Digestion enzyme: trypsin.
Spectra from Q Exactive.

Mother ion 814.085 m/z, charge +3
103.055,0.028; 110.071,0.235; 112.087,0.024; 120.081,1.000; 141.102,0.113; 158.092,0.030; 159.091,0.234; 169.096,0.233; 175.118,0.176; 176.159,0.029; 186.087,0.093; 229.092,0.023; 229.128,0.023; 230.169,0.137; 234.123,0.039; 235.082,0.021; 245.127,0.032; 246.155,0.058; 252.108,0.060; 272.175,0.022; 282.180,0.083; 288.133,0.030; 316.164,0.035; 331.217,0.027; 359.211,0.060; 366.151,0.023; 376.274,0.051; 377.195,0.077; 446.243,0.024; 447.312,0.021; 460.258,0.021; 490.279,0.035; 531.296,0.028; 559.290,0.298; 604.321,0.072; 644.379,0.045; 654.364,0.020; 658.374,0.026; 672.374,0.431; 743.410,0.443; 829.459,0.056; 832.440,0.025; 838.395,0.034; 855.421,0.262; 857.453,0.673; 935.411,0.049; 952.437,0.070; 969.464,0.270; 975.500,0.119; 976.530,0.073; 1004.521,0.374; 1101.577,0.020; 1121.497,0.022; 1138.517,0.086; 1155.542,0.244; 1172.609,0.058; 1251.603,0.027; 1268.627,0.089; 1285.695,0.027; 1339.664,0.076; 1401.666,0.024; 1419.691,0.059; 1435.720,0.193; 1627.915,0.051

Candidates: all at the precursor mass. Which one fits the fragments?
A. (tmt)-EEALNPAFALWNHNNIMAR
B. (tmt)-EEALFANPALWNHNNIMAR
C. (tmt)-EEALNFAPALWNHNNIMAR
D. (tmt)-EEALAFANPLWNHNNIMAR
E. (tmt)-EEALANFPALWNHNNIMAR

Option E.

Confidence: secure
Interpreted peaks: 110.071 (immonium H) | 112.087 (immonium R-NH3) | 120.081 (immonium F) | 141.102 (internal PA-CO) | 158.092 (y1-NH3) | 159.091 (immonium W) | 169.096 (internal PA) | 175.118 (y1) | 186.087 (internal AN) | 229.092 (internal NN) | 229.128 (y2-NH3) | 230.169 (tag ion) | 245.127 (internal FP) | 246.155 (y2) | 252.108 (internal NH) | 282.180 (internal PAL) | 316.164 (internal FPA) | 331.217 (a1) | 359.211 (b1) | 366.151 (internal NHN) | 377.195 (y3) | 460.258 (a2) | 490.279 (y4) | 531.296 (a3) | 559.290 (b3) | 604.321 (y5) | 644.379 (a4) | 654.364 (b4-H2O) | 672.374 (b4) | 743.410 (b5) | 829.459 (a6) | 838.395 (y7-NH3) | 855.421 (y7) | 857.453 (b6) | 952.437 (y8-NH3) | 969.464 (y8) | 976.530 (a7) | 1004.521 (b7) | 1101.577 (b8) | 1138.517 (y9-NH3) | 1155.542 (y9) | 1172.609 (b9) | 1251.603 (y10-NH3) | 1268.627 (y10) | 1285.695 (b10) | 1339.664 (y11) | 1419.691 (y12-NH3)